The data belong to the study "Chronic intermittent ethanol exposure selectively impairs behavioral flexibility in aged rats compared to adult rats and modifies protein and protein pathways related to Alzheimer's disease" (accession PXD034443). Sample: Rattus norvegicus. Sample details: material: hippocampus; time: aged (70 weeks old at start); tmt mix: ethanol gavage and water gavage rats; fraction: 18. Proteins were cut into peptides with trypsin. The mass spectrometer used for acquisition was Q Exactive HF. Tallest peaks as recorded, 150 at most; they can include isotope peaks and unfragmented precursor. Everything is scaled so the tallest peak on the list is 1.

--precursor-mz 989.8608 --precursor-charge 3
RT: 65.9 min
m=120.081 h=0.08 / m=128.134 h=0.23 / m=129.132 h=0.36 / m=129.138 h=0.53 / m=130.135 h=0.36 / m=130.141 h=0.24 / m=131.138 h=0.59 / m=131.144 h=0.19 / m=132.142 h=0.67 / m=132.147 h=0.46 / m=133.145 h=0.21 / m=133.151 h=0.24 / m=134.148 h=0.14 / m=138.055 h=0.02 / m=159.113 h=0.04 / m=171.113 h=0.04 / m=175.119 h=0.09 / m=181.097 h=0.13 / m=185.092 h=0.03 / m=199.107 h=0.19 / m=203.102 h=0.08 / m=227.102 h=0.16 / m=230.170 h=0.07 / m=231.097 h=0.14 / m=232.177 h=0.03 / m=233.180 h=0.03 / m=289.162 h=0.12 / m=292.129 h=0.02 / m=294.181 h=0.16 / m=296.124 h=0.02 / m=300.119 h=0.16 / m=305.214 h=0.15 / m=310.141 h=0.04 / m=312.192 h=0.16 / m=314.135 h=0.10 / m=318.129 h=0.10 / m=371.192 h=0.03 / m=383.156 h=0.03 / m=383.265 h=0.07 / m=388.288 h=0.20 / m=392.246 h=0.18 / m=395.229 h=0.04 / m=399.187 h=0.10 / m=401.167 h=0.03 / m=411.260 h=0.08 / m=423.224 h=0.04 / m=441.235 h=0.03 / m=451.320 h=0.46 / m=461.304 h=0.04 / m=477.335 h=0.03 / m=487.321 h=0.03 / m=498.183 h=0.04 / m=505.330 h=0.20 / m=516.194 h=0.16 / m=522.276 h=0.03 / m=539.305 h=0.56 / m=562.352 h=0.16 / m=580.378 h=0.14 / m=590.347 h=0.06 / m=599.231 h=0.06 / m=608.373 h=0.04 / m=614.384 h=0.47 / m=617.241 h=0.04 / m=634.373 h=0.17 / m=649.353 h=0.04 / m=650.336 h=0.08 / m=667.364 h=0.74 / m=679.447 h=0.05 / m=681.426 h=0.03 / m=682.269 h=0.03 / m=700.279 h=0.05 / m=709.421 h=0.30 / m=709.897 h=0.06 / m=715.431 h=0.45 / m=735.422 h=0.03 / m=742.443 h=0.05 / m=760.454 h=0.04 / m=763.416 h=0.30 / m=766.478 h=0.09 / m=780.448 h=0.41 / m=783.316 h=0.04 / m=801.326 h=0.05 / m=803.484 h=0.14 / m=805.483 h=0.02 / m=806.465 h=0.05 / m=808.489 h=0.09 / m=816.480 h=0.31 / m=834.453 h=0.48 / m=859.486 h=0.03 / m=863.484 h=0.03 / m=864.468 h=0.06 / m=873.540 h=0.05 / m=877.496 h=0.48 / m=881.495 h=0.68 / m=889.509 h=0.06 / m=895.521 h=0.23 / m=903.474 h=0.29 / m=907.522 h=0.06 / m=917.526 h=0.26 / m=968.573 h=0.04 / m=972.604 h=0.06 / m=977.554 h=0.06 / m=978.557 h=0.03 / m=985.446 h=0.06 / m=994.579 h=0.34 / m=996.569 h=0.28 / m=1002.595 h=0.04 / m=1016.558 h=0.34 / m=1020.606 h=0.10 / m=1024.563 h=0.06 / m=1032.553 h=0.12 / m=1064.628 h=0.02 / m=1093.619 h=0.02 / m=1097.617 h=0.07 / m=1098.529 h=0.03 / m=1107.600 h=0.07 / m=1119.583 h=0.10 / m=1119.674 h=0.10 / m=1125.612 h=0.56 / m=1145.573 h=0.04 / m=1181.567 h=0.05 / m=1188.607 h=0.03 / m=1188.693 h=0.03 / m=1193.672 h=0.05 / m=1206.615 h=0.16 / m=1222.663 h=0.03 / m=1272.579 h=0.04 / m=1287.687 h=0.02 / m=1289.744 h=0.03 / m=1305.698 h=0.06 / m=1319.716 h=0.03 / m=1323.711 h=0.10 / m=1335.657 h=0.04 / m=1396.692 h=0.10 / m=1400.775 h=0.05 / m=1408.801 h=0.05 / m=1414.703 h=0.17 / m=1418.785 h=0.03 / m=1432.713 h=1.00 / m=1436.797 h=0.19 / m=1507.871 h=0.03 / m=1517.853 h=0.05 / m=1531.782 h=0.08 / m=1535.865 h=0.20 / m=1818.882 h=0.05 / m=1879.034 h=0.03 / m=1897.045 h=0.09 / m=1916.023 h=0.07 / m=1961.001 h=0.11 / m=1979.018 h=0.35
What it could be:
  TESVFK[TMTpro]EPTLVPESSDTTTYK[TMTpro], 0.99
Modified residues: a TMTpro tag on K6 and a TMTpro tag on K21; Elemental formula: C120[13C]14H213N25[15N]4O45; Theoretical neutral mass: 2966.5621 Da; Precursor error: -0.5 ppm; Share of listed intensity explained: 58%; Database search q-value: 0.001; Order not shown by the fragments: T1-E2, V4-K6
Labelled peaks: 451.320 = y1, 614.384 = y2, 715.431 = y3, 816.480 = y4, 917.526 = y5, 1032.553 = y6, 1119.583 = y7, 1206.615 = y8, 1335.657 = y9, 1432.713 = y10, 1531.782 = y11, 231.097 = b2, 318.129 = b3, 996.569 = b6, 1125.612 = b7, 1222.663 = b8, 1323.711 = b9, 1436.797 = b10, 1535.865 = b11, 1188.607 = y8-H2O, 1414.703 = y10-H2O, 300.119 = b3-H2O, 399.187 = b4-H2O, 1107.600 = b7-H2O, 1305.698 = b9-H2O, 1418.785 = b10-H2O, 709.897 = b10-H2O^2, 1517.853 = b11-H2O, 203.102 = a2, 968.573 = a6, 1097.617 = a7, 1408.801 = a10, 1507.871 = a11, 171.113 = int. PT-CO, 181.097 = int. PT-H2O, 199.107 = int. PT, 227.102 = int. EP, 294.181 = int. PTL-H2O, 296.124 = int. PES-H2O, 312.192 = int. PTL, 314.135 = int. PES, 401.167 = int. PESS, 411.260 = int. PTLV, 441.235 = int. EPTL, 516.194 = int. PESSD, 562.352 = int. K[TMTpro]E, 580.378 = int. FK[TMTpro], 617.241 = int. PESSDT, 679.447 = int. VFK[TMTpro], 709.421 = int. FK[TMTpro]E, 760.454 = int. K[TMTpro]EPT, 766.478 = int. SVFK[TMTpro], 808.489 = int. VFK[TMTpro]E, 120.081 = F immonium, 305.214 = tag ion, 128.134 = reporter, 129.132 = reporter, 129.138 = reporter, 130.135 = reporter, 130.141 = reporter, 131.138 = reporter, 131.144 = reporter, 132.142 = reporter, 132.147 = reporter, 133.145 = reporter, 133.151 = reporter, 134.148 = reporter